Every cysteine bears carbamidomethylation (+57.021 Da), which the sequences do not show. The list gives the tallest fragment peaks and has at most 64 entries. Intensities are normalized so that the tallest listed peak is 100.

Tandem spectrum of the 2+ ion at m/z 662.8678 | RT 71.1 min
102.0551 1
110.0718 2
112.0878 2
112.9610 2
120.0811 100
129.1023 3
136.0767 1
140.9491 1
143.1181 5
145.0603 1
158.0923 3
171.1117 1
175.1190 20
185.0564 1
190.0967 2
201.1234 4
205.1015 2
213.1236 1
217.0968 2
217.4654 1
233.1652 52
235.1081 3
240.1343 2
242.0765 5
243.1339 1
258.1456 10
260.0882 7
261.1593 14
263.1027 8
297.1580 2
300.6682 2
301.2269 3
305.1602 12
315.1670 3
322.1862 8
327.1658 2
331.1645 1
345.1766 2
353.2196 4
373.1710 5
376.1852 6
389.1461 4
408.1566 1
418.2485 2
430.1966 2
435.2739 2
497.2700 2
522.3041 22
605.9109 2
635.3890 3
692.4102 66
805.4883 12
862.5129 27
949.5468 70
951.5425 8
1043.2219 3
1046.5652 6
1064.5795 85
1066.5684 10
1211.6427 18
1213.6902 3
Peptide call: IFDSGLGISIFR (99%)
Molecular formula: C62H97N15O17; Mass error: +1.8 ppm; Share of listed intensity explained: 89%; Bonds covered: 11 of 11; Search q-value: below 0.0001; Protein match: Knotted carbamoyltransferase YgeW (ygeW, A0A0B7GWW4); Location: 56-67; Precursor neutral mass: 1323.721 Da; Order taken from the database: none
Ion assignments: 175.12 y1, 322.19 y2, 435.27 y3, 522.30 y4, 635.39 y5, 692.41 y6, 805.49 y7, 862.51 y8, 949.55 y9, 1064.58 y10, 1211.64 y11, 261.16 b2, 376.19 b3, 158.09 y1-17, 305.16 y2-17, 418.25 y3-17, 1046.57 y10-18, 233.17 a2, 143.12 int. GL-28, 145.06 int. SG, 171.11 int. GL, 201.12 int. IS, 235.11 int. FD-28, 240.13 int. SGL-18, 242.08 int. DSG-18, 258.15 int. SGL, 260.09 int. DSG, 263.10 int. FD, 315.17 int. SGLG, 373.17 int. DSGL, 112.09 R-17 immonium, 120.08 F immonium

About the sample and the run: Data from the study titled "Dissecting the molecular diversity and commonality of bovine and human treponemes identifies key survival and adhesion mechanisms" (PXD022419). The sample: material: cell pellet. The peptides result from digestion with trypsin. What were the spectra measured on? Q Exactive.